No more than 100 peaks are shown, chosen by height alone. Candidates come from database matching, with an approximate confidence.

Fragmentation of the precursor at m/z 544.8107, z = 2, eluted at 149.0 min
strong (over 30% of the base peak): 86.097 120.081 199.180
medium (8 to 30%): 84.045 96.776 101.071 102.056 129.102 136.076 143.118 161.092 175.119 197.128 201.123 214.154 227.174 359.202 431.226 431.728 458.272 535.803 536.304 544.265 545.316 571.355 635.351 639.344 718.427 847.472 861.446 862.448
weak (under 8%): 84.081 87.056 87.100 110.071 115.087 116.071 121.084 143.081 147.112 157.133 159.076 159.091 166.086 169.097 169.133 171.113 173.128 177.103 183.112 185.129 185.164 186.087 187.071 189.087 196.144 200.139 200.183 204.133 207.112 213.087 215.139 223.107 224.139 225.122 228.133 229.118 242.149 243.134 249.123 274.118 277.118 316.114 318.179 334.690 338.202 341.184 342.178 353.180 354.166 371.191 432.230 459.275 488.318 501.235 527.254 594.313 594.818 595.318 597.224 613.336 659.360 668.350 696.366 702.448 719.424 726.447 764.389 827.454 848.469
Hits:
1. QLEFIVPSR [very strong, 99%]
Modified residues: none
Formula: C50H81N13O14
Theoretical neutral mass: 1087.6026 Da
Error: +3.9 ppm
Intensity explained: 48%
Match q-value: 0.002
Precursor neutral mass: 1087.607 Da
Specificity: one end was not made by the enzyme
Order taken from the database: Q1-L2
Interpreted peaks: y1 175.119; y3 359.202; y4 458.272; y5 571.355; y6 718.427; y7 847.472; b2 242.149; b3 371.191; b7 827.454; y3-NH3 342.178; b2-H2O 224.139; b2-NH3 225.122; b3-H2O 353.180; b3-NH3 354.166; b4-NH3 501.235; b5-H2O 613.336; a1 101.071; a2 214.154; precursor-H2O++ 535.803; internal VP-CO 169.133; internal VP 197.128; internal LE-CO 215.139; internal LE 243.134; internal EF-CO 249.123; internal EF 277.118; imm. E-H2O 84.045; imm. L/I 86.097; imm. E 102.056; imm. F 120.081; imm. L/I M+1 87.100; imm. F M+1 121.084; y4 M+1 459.275; precursor-H2O++ M+1 536.304; y6 M+1 719.424; y7 M+1 848.469

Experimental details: Experimental condition: organism: Synechococcus; treatment: cyanophage infection. Digestion protease: trypsin. Precursors were fragmented using HCD; instrument: Q Exactive.